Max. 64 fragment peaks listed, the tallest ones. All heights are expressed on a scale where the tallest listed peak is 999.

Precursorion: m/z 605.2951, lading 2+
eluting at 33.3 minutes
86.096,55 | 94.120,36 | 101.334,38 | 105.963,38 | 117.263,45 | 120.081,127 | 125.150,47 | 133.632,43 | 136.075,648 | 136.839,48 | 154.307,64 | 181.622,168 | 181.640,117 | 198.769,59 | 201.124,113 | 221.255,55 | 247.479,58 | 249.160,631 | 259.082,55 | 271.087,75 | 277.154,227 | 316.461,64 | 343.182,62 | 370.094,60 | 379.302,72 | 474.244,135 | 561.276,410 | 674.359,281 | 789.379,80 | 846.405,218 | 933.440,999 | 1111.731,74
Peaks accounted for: 933.440 (y10) | 136.075 (imm(Y)) | 249.160 (a2) | 561.276 (y6) | 674.359 (y7) | 277.154 (b2) | 846.405 (y9) | 474.244 (y5) | 201.124 (internal-LS) | 789.379 (y8) | 86.096 (imm(L/I))
Best candidate: YLSGDISGGNAR
Probability: 99%
Competing matches: -
Formula: C50H80N16O19; Monoisotopic mass: 1208.5786 Da; Precursor error: -2.4 ppm; Cleavages seen: 6 of 11; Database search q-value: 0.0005; Neutral mass: 1208.576 Da; Specificity: one end was not made by the enzyme

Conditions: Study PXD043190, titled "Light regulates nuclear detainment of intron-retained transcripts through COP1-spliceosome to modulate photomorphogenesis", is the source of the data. Sampled organism(s): Arabidopsis thaliana. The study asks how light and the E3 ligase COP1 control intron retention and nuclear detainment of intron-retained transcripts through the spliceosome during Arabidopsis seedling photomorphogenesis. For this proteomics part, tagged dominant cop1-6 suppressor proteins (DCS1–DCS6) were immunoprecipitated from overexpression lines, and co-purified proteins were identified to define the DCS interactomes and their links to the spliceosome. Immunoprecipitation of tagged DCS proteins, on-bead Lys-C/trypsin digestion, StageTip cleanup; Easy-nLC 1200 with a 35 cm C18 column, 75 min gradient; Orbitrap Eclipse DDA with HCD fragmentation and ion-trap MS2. Peptides were generated by digestion with trypsin. Fragmentation | HCD.